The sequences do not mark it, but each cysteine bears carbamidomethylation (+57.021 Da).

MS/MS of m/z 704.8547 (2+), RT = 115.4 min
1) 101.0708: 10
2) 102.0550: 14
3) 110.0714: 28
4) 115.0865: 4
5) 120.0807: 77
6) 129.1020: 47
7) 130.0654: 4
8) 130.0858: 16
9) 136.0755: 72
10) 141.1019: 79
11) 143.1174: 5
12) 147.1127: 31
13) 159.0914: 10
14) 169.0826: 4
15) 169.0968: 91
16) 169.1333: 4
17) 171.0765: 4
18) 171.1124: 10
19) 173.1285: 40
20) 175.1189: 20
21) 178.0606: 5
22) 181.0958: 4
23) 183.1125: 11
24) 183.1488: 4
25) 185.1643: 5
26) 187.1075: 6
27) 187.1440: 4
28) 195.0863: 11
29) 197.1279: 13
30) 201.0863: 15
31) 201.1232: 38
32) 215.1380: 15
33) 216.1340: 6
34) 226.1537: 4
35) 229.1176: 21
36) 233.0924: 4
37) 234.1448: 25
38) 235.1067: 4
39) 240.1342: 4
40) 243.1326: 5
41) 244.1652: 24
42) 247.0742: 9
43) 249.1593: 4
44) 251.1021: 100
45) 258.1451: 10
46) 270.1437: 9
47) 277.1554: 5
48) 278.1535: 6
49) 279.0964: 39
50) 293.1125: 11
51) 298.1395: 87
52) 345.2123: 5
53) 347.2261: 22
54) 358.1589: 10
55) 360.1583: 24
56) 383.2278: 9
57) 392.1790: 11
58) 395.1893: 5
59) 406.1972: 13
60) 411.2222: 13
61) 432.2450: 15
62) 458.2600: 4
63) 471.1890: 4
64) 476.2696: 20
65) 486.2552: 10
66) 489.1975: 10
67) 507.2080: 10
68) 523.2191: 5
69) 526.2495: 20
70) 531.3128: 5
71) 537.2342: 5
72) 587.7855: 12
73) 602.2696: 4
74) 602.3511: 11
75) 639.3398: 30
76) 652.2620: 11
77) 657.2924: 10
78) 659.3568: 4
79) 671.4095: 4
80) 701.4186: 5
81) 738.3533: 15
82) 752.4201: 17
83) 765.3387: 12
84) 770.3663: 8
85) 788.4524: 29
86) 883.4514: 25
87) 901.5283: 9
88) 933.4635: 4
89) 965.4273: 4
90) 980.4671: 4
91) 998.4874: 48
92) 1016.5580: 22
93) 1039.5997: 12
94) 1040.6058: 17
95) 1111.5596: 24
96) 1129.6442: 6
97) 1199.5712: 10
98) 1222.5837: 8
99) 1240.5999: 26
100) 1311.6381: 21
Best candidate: PAEIDMLYELSK, probability 99%
Modified residues: none; Molecular formula: C63H101N13O21S; Theoretical neutral mass: 1407.6956 Da; Cleavages seen: 11 of 11; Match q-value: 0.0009; Source protein: NADH dehydrogenase [ubiquinone] flavoprotein 1, mitochondrial (MEDL_44865, A0A8S3TEM8); Measured neutral mass: 1407.695 Da; Order not shown by the fragments: none
Peak assignments: 147.1127 (y1), 234.1448 (y2), 347.2261 (y3), 476.2696 (y4), 639.3398 (y5), 752.4201 (y6), 883.4514 (y7), 998.4874 (y8), 1111.5596 (y9), 1240.5999 (y10), 1311.6381 (y11), 169.0968 (b2), 298.1395 (b3), 411.2222 (b4), 526.2495 (b5), 657.2924 (b6), 770.3663 (b7), 129.1020 (y1-H2O), 130.0858 (y1-NH3), 216.1340 (y2-H2O), 458.2600 (y4-H2O), 980.4671 (y8-H2O), 1222.5837 (y10-H2O), 141.1019 (a2), 270.1437 (a3), 383.2278 (a4), 173.1285 (int. LS-CO), 183.1125 (int. LS-H2O), 201.0863 (int. AE), 201.1232 (int. LS), 215.1380 (int. EI-CO), 229.1176 (int. ID), 243.1326 (int. EI), 247.0742 (int. DM), 249.1593 (int. LY-CO), 277.1554 (int. LY), 293.1125 (int. YE), 358.1589 (int. EID), 360.1583 (int. IDM), 406.1972 (int. LYE), 489.1975 (int. EIDM), 523.2191 (int. DMLY), 537.2342 (int. MLYE), 102.0550 (immonium E), 136.0755 (immonium Y)

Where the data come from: The sample under study is from Mytilus edulis. Sample conditions: material: digestive gland mitochondria; extract: phosphoprotein enrichment; treatment: hypoxia-reoxygenation (10 min anoxia, 15 min reoxygenation). Digestion of the proteins employed trypsin. The instrument in this experiment was Q Exactive.